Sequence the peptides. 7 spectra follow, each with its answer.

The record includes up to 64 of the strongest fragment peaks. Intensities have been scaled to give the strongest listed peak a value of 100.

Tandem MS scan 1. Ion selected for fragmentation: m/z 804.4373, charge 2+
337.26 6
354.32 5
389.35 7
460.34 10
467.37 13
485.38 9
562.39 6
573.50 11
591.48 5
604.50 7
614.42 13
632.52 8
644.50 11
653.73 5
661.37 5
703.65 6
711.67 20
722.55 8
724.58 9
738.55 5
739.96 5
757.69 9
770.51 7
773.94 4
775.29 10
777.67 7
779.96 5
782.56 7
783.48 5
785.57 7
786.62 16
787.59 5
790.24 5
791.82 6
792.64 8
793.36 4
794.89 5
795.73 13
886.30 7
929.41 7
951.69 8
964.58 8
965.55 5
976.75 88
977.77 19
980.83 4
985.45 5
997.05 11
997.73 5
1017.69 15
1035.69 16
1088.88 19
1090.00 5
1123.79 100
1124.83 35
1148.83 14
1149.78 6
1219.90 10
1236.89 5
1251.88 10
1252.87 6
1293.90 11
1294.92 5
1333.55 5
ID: SVGAGIFPAFTNWLK - 0.90
Ions assigned:
337.26 6 unknown
354.32 5 b5-H2O+
389.35 7 unknown
460.34 10 unknown
467.37 13 b6-H2O+
485.38 9 b6+
562.39 6 unknown
573.50 11 unknown
591.48 5 unknown
604.50 7 a7+
614.42 13 b7-H2O+
632.52 8 b7+
644.50 11 y5-NH3+
653.73 5 unknown
661.37 5 y5+
703.65 6 unknown
711.67 20 y13++ or b8-H2O+
722.55 8 unknown
724.58 9 unknown
738.55 5 unknown
739.96 5 unknown
757.69 9 unknown
770.51 7 unknown
773.94 4 unknown
775.29 10 unknown
777.67 7 unknown
779.96 5 unknown
782.56 7 b9-H2O+
783.48 5 unknown
785.57 7 unknown
786.62 16 unknown
787.59 5 unknown
790.24 5 unknown
791.82 6 unknown
792.64 8 unknown
793.36 4 unknown
794.89 5 unknown
795.73 13 precursor-H2O++
886.30 7 unknown
929.41 7 unknown
951.69 8 unknown
964.58 8 unknown
965.55 5 unknown
976.75 88 y8+
977.77 19 y8+ M+1
980.83 4 unknown
985.45 5 unknown
997.05 11 unknown
997.73 5 unknown
1017.69 15 unknown
1035.69 16 unknown
1088.88 19 unknown
1090.00 5 unknown
1123.79 100 y9+
1124.83 35 y9+ M+1
1148.83 14 unknown
1149.78 6 unknown
1219.90 10 y10-NH3+
1236.89 5 y10+
1251.88 10 unknown
1252.87 6 unknown
1293.90 11 y11+
1294.92 5 y11+ M+1
1333.55 5 unknown

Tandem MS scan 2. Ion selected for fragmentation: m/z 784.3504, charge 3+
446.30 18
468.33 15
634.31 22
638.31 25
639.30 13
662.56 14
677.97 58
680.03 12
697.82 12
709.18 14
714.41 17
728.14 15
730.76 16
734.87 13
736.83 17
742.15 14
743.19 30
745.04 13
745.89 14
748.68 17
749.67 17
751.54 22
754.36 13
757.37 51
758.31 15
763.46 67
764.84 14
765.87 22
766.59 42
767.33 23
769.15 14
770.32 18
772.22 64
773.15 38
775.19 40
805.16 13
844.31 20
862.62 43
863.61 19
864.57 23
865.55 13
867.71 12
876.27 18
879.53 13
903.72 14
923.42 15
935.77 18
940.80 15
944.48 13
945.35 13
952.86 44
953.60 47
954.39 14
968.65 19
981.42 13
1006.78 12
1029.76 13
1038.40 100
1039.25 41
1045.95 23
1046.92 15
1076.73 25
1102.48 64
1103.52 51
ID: M(+15.99)EGLM(+15.99)ATHDQETLNFFYGSK - 0.99
Ions assigned:
446.30 18 unknown
468.33 15 unknown
634.31 22 unknown
638.31 25 b11++
639.30 13 unknown
662.56 14 unknown
677.97 58 unknown
680.03 12 unknown
697.82 12 unknown
709.18 14 unknown
714.41 17 unknown
728.14 15 unknown
730.76 16 unknown
734.87 13 unknown
736.83 17 unknown
742.15 14 unknown
743.19 30 unknown
745.04 13 unknown
745.89 14 unknown
748.68 17 y6+
749.67 17 unknown
751.54 22 unknown
754.36 13 unknown
757.37 51 unknown
758.31 15 unknown
763.46 67 unknown
764.84 14 unknown
765.87 22 unknown
766.59 42 b7+
767.33 23 unknown
769.15 14 unknown
770.32 18 unknown
772.22 64 unknown
773.15 38 unknown
775.19 40 unknown
805.16 13 unknown
844.31 20 y14++
862.62 43 y7+
863.61 19 y7+ M+1
864.57 23 unknown
865.55 13 unknown
867.71 12 unknown
876.27 18 b15++
879.53 13 y15++
903.72 14 unknown
923.42 15 unknown
935.77 18 unknown
940.80 15 unknown
944.48 13 unknown
945.35 13 unknown
952.86 44 y16++
953.60 47 unknown
954.39 14 unknown
968.65 19 unknown
981.42 13 unknown
1006.78 12 unknown
1029.76 13 unknown
1038.40 100 y18++
1039.25 41 unknown
1045.95 23 unknown
1046.92 15 unknown
1076.73 25 y9+
1102.48 64 y19++
1103.52 51 unknown

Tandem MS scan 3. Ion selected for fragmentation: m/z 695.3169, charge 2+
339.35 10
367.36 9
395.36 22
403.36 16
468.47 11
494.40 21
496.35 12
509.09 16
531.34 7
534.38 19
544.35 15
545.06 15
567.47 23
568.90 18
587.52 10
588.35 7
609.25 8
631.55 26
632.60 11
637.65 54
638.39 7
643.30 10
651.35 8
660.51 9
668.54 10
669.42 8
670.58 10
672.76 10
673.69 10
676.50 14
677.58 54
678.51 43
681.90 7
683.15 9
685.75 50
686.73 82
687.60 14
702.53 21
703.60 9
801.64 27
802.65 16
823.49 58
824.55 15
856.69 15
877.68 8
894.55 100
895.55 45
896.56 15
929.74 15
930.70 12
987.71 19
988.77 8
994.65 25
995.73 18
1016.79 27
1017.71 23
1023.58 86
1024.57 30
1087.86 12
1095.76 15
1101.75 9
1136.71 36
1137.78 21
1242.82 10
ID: GPVLEAEC(+57.02)MNNR - 0.99
Ions assigned:
339.35 10 a4+
367.36 9 b4+
395.36 22 unknown
403.36 16 y3+
468.47 11 a5+
494.40 21 unknown
496.35 12 b5+
509.09 16 unknown
531.34 7 unknown
534.38 19 y4+
544.35 15 unknown
545.06 15 unknown
567.47 23 b6+
568.90 18 y9++
587.52 10 unknown
588.35 7 unknown
609.25 8 unknown
631.55 26 unknown
632.60 11 unknown
637.65 54 unknown
638.39 7 unknown
643.30 10 unknown
651.35 8 unknown
660.51 9 unknown
668.54 10 a7+
669.42 8 unknown
670.58 10 unknown
672.76 10 unknown
673.69 10 unknown
676.50 14 y5-H2O+
677.58 54 unknown
678.51 43 unknown
681.90 7 unknown
683.15 9 unknown
685.75 50 unknown
686.73 82 precursor-H2O++
687.60 14 unknown
702.53 21 unknown
703.60 9 unknown
801.64 27 unknown
802.65 16 unknown
823.49 58 y6+
824.55 15 y6+ M+1
856.69 15 b8+
877.68 8 unknown
894.55 100 y7+
895.55 45 y7+ M+1
896.56 15 unknown
929.74 15 unknown
930.70 12 unknown
987.71 19 b9+
988.77 8 b9+ M+1
994.65 25 unknown
995.73 18 unknown
1016.79 27 unknown
1017.71 23 unknown
1023.58 86 y8+
1024.57 30 y8+ M+1
1087.86 12 unknown
1095.76 15 unknown
1101.75 9 b10+
1136.71 36 y9+
1137.78 21 y9+ M+1
1242.82 10 unknown

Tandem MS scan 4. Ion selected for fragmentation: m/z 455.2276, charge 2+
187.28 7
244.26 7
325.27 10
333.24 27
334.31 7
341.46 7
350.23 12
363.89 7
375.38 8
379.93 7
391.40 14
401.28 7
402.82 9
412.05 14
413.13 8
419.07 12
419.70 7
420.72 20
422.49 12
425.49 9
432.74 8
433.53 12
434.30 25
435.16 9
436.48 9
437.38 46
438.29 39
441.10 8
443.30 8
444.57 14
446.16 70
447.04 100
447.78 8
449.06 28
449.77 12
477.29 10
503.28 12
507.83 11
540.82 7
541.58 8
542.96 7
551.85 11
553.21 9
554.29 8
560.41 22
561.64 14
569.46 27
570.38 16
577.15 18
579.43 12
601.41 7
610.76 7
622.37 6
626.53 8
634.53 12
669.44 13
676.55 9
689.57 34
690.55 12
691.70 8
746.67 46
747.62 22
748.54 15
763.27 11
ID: YGENLWK - 0.99
Ions assigned:
187.28 7 unknown
244.26 7 unknown
325.27 10 unknown
333.24 27 y2+
334.31 7 unknown
341.46 7 unknown
350.23 12 b3+
363.89 7 unknown
375.38 8 unknown
379.93 7 unknown
391.40 14 unknown
401.28 7 unknown
402.82 9 unknown
412.05 14 unknown
413.13 8 unknown
419.07 12 unknown
419.70 7 unknown
420.72 20 unknown
422.49 12 unknown
425.49 9 unknown
432.74 8 unknown
433.53 12 unknown
434.30 25 unknown
435.16 9 unknown
436.48 9 unknown
437.38 46 unknown
438.29 39 unknown
441.10 8 unknown
443.30 8 unknown
444.57 14 unknown
446.16 70 unknown
447.04 100 unknown
447.78 8 unknown
449.06 28 unknown
449.77 12 unknown
477.29 10 unknown
503.28 12 unknown
507.83 11 unknown
540.82 7 unknown
541.58 8 unknown
542.96 7 unknown
551.85 11 unknown
553.21 9 unknown
554.29 8 unknown
560.41 22 y4+
561.64 14 unknown
569.46 27 unknown
570.38 16 unknown
577.15 18 b5+
579.43 12 unknown
601.41 7 unknown
610.76 7 unknown
622.37 6 unknown
626.53 8 unknown
634.53 12 unknown
669.44 13 unknown
676.55 9 unknown
689.57 34 y5+
690.55 12 y5+ M+1
691.70 8 unknown
746.67 46 y6+
747.62 22 y6+ M+1
748.54 15 unknown
763.27 11 b6+

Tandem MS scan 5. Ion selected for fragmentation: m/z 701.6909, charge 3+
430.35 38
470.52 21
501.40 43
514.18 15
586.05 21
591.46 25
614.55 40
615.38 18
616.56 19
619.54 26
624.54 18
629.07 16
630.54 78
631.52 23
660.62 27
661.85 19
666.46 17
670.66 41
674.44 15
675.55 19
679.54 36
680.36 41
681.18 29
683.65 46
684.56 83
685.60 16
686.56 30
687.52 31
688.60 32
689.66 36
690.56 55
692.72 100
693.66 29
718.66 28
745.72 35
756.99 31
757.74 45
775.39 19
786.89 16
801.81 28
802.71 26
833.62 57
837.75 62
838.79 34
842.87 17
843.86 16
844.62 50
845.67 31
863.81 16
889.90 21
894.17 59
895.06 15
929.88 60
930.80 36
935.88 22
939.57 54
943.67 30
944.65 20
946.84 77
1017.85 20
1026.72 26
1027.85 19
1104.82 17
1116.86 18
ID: LESTC(+57.02)PGVVSC(+57.02)ADILALAAR - 0.99
Ions assigned:
430.35 38 y4+
470.52 21 unknown
501.40 43 y5+
514.18 15 unknown
586.05 21 unknown
591.46 25 b5+
614.55 40 y6+
615.38 18 y6+ M+1
616.56 19 unknown
619.54 26 unknown
624.54 18 unknown
629.07 16 unknown
630.54 78 y12++
631.52 23 unknown
660.62 27 unknown
661.85 19 unknown
666.46 17 unknown
670.66 41 unknown
674.44 15 unknown
675.55 19 unknown
679.54 36 unknown
680.36 41 y13++
681.18 29 unknown
683.65 46 unknown
684.56 83 unknown
685.60 16 unknown
686.56 30 unknown
687.52 31 unknown
688.60 32 b6+
689.66 36 unknown
690.56 55 unknown
692.72 100 unknown
693.66 29 unknown
718.66 28 unknown
745.72 35 b14++
756.99 31 y15++
757.74 45 unknown
775.39 19 unknown
786.89 16 unknown
801.81 28 unknown
802.71 26 unknown
833.62 57 unknown
837.75 62 b16++
838.79 34 unknown
842.87 17 y8+
843.86 16 unknown
844.62 50 b8+
845.67 31 b8+ M+1
863.81 16 unknown
889.90 21 unknown
894.17 59 b17++
895.06 15 unknown
929.88 60 b18++
930.80 36 unknown
935.88 22 unknown
939.57 54 unknown
943.67 30 b9+
944.65 20 b9+ M+1
946.84 77 unknown
1017.85 20 unknown
1026.72 26 unknown
1027.85 19 unknown
1104.82 17 unknown
1116.86 18 unknown

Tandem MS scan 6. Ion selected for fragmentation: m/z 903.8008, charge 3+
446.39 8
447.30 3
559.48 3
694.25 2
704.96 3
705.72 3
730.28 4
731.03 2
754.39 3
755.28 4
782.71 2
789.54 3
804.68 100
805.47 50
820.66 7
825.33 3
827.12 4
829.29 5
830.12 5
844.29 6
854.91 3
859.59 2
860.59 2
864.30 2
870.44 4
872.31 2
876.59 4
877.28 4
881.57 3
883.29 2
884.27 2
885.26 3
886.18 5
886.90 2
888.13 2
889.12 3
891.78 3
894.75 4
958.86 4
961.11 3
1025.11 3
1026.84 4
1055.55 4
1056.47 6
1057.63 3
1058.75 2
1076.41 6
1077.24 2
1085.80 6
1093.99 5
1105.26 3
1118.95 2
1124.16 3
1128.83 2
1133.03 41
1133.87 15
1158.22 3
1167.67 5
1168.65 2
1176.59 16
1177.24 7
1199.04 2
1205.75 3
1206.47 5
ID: DHIAPVASSTNIEFVAVGNEVLSPSR - 0.90
Ions assigned:
446.39 8 y4+
447.30 3 y4+ M+1
559.48 3 y5+
694.25 2 unknown
704.96 3 unknown
705.72 3 unknown
730.28 4 unknown
731.03 2 unknown
754.39 3 unknown
755.28 4 unknown
782.71 2 unknown
789.54 3 unknown
804.68 100 unknown
805.47 50 unknown
820.66 7 unknown
825.33 3 unknown
827.12 4 unknown
829.29 5 unknown
830.12 5 unknown
844.29 6 unknown
854.91 3 unknown
859.59 2 unknown
860.59 2 unknown
864.30 2 unknown
870.44 4 unknown
872.31 2 unknown
876.59 4 unknown
877.28 4 unknown
881.57 3 unknown
883.29 2 unknown
884.27 2 unknown
885.26 3 unknown
886.18 5 unknown
886.90 2 unknown
888.13 2 unknown
889.12 3 unknown
891.78 3 unknown
894.75 4 unknown
958.86 4 unknown
961.11 3 unknown
1025.11 3 unknown
1026.84 4 unknown
1055.55 4 unknown
1056.47 6 unknown
1057.63 3 unknown
1058.75 2 unknown
1076.41 6 unknown
1077.24 2 unknown
1085.80 6 unknown
1093.99 5 unknown
1105.26 3 unknown
1118.95 2 unknown
1124.16 3 unknown
1128.83 2 y11+
1133.03 41 b22++
1133.87 15 unknown
1158.22 3 unknown
1167.67 5 unknown
1168.65 2 unknown
1176.59 16 b23++
1177.24 7 unknown
1199.04 2 unknown
1205.75 3 unknown
1206.47 5 unknown

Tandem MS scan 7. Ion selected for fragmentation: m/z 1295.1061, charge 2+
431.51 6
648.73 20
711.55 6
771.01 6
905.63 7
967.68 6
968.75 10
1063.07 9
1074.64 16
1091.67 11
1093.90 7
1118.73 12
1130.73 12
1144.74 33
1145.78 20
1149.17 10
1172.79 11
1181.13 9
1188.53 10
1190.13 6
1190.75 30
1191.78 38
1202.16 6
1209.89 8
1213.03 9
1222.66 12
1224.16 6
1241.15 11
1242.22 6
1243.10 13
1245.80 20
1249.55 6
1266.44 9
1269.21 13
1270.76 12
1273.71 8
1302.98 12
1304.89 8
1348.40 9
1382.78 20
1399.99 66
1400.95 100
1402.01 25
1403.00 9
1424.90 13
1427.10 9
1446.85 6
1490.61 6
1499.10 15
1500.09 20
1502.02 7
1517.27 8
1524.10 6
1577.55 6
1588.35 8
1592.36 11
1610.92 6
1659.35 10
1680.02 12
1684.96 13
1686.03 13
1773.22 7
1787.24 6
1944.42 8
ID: SDVPEYLTGEVPGDYGFDPFGLSK - 0.90
Ions assigned:
431.51 6 unknown
648.73 20 y6+
711.55 6 unknown
771.01 6 unknown
905.63 7 b8+
967.68 6 y9+
968.75 10 unknown
1063.07 9 unknown
1074.64 16 unknown
1091.67 11 b10+
1093.90 7 unknown
1118.73 12 unknown
1130.73 12 y10+
1144.74 33 y21++
1145.78 20 unknown
1149.17 10 unknown
1172.79 11 b11-H2O+
1181.13 9 unknown
1188.53 10 unknown
1190.13 6 unknown
1190.75 30 b11+
1191.78 38 unknown
1202.16 6 unknown
1209.89 8 unknown
1213.03 9 unknown
1222.66 12 unknown
1224.16 6 unknown
1241.15 11 unknown
1242.22 6 unknown
1243.10 13 unknown
1245.80 20 y11+
1249.55 6 unknown
1266.44 9 unknown
1269.21 13 unknown
1270.76 12 unknown
1273.71 8 unknown
1302.98 12 y12+
1304.89 8 unknown
1348.40 9 unknown
1382.78 20 unknown
1399.99 66 y13+
1400.95 100 unknown
1402.01 25 unknown
1403.00 9 unknown
1424.90 13 unknown
1427.10 9 unknown
1446.85 6 unknown
1490.61 6 unknown
1499.10 15 y14+
1500.09 20 unknown
1502.02 7 unknown
1517.27 8 unknown
1524.10 6 unknown
1577.55 6 unknown
1588.35 8 unknown
1592.36 11 unknown
1610.92 6 y15-NH3+
1659.35 10 unknown
1680.02 12 b16+
1684.96 13 y16+
1686.03 13 y16+ M+1
1773.22 7 unknown
1787.24 6 unknown
1944.42 8 unknown

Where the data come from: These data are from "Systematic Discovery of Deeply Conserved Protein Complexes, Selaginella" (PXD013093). The material is from Selaginella moellendorffii. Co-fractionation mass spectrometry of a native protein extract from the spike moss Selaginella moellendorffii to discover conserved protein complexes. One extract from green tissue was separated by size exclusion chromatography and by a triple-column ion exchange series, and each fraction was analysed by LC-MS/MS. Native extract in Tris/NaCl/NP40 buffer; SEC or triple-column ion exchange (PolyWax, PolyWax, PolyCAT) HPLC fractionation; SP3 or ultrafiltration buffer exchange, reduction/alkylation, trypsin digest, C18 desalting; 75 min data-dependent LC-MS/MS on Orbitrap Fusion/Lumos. Enzymatic digestion was performed using trypsin. Acquisition was done on Orbitrap Fusion Lumos. MS2 resolution: low (0.5 m/z tolerance).